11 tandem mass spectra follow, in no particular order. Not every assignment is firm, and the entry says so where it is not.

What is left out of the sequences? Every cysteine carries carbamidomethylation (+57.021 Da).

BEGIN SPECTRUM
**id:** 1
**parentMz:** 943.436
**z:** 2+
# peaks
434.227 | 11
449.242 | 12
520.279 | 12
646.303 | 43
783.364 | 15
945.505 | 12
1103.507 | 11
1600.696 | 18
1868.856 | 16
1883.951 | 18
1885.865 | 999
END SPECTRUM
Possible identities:
* AK[hydroxyisobutyryl]YAYDSAFHPDTGEK (confidence 40%)
Fragment assignments: {"434.227": "y4", "449.242": "b3", "520.279": "b4", "646.303": "y6", "783.364": "y7", "1103.507": "b9", "1600.696": "y14", "1885.865": "p"}

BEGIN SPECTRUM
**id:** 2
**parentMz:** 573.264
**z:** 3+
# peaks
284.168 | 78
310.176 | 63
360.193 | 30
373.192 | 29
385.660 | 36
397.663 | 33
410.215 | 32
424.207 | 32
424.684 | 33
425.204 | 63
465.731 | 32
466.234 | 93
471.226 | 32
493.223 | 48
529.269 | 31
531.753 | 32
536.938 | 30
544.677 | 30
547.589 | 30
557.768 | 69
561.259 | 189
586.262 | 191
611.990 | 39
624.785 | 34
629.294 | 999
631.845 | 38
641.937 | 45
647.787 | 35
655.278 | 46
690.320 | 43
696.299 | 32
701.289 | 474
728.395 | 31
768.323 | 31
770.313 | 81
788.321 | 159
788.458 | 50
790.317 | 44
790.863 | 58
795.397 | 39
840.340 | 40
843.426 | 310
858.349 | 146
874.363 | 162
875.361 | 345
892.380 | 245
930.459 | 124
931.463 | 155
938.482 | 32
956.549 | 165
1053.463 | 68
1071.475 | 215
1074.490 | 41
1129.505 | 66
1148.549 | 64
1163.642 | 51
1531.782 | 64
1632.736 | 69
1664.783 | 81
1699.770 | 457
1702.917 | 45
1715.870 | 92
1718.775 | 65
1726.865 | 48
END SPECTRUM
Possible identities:
* HIGYDDSSK[hydroxyisobutyryl]GFDYK (confidence 90%)
Order taken from the database: I2-D5, G10-F11, Y13-K14
Fragment assignments: {"310.176": "y2", "385.660": "b7-H2O^2", "425.204": "y3", "465.731": "y7^2", "586.262": "b5", "629.294": "y5", "701.289": "b6", "770.313": "b7-H2O", "788.321": "b7", "790.863": "y13^2", "843.426": "y6", "875.361": "b8", "930.459": "y7", "1071.475": "b9-H2O"}

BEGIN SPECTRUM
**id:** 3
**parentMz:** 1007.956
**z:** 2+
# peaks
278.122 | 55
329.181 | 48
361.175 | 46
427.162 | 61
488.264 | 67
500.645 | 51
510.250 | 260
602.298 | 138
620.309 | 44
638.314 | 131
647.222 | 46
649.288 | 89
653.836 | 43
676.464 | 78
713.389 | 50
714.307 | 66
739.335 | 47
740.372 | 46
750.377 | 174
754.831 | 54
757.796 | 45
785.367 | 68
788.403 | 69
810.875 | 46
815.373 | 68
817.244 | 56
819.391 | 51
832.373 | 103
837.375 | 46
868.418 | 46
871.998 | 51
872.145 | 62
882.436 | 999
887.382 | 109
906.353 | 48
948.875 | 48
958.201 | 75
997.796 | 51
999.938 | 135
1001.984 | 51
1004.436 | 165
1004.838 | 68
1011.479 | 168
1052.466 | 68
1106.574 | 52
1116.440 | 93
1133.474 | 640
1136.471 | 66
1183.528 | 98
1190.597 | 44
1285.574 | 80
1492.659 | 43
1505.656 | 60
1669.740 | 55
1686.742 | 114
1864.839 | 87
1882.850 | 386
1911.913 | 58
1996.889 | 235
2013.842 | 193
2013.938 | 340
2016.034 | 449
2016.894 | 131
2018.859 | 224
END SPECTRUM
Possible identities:
* TCLLNETGDEPFQYK[hydroxyisobutyryl]N (confidence 40%)
Fragment assignments: {"329.181": "y2-H2O", "510.250": "y3", "602.298": "b5", "638.314": "y4", "714.307": "b6-NH3", "750.377": "int. PFQYK[hydroxyisobutyryl]", "868.418": "y14-H2O^2", "882.436": "y6", "1004.436": "b9", "1011.479": "y7", "1116.440": "b10-NH3", "1133.474": "b10", "1183.528": "y9", "1505.656": "b13", "1864.839": "b15-H2O", "1882.850": "b15"}

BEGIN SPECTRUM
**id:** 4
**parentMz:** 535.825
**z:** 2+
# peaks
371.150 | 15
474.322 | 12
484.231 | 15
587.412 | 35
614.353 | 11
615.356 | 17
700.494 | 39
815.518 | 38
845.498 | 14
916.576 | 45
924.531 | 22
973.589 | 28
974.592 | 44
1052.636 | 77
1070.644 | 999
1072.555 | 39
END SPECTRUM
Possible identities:
* PGTDLLK[hydroxyisobutyryl]LK (confidence 90%)
Order taken from the database: K7-L8
Fragment assignments: {"371.150": "b4", "474.322": "y3", "484.231": "b5", "587.412": "y4", "700.494": "y5", "815.518": "y6", "916.576": "y7", "924.531": "b8", "973.589": "y8", "1070.644": "p"}

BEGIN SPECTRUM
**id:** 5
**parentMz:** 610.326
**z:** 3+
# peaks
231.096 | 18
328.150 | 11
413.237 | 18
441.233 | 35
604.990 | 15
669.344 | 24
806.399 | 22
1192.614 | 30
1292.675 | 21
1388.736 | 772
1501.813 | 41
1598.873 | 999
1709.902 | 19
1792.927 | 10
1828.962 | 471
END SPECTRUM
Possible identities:
* TEPIPVTAK[hydroxyisobutyryl]HHVSGNR (confidence 35%)
Fragment assignments: {"231.096": "b2", "328.150": "b3", "413.237": "a4", "441.233": "b4", "669.344": "y6", "806.399": "y7", "1192.614": "y10", "1388.736": "y12", "1501.813": "y13", "1598.873": "y14", "1709.902": "y15-H2O", "1828.962": "p"}

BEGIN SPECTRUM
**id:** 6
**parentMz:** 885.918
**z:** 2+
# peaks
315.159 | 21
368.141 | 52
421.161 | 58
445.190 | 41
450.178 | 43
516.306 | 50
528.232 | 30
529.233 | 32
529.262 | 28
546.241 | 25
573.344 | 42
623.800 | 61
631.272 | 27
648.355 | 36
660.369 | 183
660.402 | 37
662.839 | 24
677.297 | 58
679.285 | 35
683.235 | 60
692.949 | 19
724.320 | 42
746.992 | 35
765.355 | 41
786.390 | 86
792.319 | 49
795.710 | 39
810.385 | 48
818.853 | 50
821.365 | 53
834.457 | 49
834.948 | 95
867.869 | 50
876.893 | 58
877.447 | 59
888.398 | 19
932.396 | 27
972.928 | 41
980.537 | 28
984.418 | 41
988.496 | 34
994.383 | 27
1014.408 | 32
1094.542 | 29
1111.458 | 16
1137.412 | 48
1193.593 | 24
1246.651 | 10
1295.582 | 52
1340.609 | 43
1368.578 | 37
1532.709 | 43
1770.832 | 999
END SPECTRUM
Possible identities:
* TDK[hydroxyisobutyryl]DMDGYVSGLEVR (confidence 80%)
Fragment assignments: {"516.306": "y4", "528.232": "b4-H2O", "546.241": "b4", "573.344": "y5", "660.369": "y6", "792.319": "b6", "876.893": "p-H2O^2", "994.383": "b8-H2O", "1094.542": "y10", "1111.458": "b9", "1340.609": "y12", "1368.578": "b12"}

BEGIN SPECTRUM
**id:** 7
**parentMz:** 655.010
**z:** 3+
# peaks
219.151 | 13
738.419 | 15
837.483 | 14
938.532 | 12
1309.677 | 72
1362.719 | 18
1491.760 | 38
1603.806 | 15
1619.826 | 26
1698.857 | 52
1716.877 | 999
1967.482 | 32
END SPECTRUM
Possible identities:
* FVPQEMGVHTVSVK[hydroxyisobutyryl]YR (confidence 35%)
Fragment assignments: {"219.151": "a2", "738.419": "y5", "837.483": "y6", "938.532": "y7", "1362.719": "y11", "1491.760": "y12", "1619.826": "y13", "1698.857": "y14-H2O", "1716.877": "y14"}

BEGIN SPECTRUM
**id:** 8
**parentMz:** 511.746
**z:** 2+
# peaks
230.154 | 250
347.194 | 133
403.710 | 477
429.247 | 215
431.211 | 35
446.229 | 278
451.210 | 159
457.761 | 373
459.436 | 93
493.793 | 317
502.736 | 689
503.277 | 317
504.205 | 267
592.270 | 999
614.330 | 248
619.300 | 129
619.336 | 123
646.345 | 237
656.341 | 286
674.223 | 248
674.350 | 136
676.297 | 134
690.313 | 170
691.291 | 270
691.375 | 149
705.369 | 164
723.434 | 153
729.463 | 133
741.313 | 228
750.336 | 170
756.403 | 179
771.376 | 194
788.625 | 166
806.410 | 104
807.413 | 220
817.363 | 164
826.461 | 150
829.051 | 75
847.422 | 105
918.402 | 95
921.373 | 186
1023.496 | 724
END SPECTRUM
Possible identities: unassigned

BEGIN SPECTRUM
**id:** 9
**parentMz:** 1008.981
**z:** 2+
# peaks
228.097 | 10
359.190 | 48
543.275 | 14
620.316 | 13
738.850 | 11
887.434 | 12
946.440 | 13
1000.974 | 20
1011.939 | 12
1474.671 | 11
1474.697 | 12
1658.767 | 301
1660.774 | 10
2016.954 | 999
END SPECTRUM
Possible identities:
* SSAIPSPCGK[hydroxyisobutyryl]YYTLN[Deamidated]GSK (confidence 40%)
Fragment assignments: {"228.097": "b3-H2O", "359.190": "b4", "543.275": "b6", "620.316": "y6", "946.440": "y8", "1474.697": "y12", "1658.767": "y14", "2016.954": "p"}

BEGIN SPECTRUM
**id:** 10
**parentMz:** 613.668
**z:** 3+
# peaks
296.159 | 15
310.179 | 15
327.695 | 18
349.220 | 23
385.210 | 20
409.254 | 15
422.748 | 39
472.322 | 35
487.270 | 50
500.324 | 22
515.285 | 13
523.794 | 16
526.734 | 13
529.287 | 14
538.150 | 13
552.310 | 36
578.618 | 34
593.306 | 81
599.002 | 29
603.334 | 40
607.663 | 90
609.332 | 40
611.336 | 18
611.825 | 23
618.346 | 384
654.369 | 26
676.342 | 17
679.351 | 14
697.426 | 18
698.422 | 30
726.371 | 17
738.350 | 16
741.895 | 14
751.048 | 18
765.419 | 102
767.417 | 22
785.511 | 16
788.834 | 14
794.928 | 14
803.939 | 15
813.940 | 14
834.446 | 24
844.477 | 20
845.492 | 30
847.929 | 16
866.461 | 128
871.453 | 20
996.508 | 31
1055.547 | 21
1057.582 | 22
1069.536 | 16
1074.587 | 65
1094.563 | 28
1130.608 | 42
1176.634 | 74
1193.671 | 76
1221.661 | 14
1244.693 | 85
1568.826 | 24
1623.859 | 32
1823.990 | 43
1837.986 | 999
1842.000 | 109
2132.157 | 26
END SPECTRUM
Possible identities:
* K[hydroxyisobutyryl]SPGLKFETFPTSVSK (confidence 20%)
* KSPGLK[hydroxyisobutyryl]FETFPTSVSK (confidence 15%)
Fragment assignments (best match): {"349.220": "b6^2", "385.210": "int. PTSV", "422.748": "b7^2", "487.270": "b8^2", "529.287": "b9-NH3^2", "552.310": "b5-NH3", "607.663": "p-H2O^3", "611.336": "b10^2", "618.346": "y6", "697.426": "b6", "765.419": "y7", "794.928": "b14-NH3^2", "803.939": "y15-H2O^2", "844.477": "b7", "866.461": "y8", "1074.587": "b9", "1221.661": "b10"}

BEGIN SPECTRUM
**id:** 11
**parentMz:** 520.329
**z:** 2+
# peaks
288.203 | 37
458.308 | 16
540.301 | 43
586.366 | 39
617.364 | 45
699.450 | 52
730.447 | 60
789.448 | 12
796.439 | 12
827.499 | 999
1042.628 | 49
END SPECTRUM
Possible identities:
* IVPIK[hydroxyisobutyryl]DIR (confidence 90%)
Order taken from the database: I1-V2, K5-D6, I7-R8
Fragment assignments: {"288.203": "y2", "540.301": "int. PIK[hydroxyisobutyryl]D", "617.364": "y4", "730.447": "y5", "827.499": "y6"}

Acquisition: Source organism: Mus musculus. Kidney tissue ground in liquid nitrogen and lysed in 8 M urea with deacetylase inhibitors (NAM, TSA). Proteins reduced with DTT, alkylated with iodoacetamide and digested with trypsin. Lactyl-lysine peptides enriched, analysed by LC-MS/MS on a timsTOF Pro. Enzyme used for proteolysis: trypsin. MS/MS acquired on timsTOF Pro. Note that fragments of known charge are reported as if singly charged.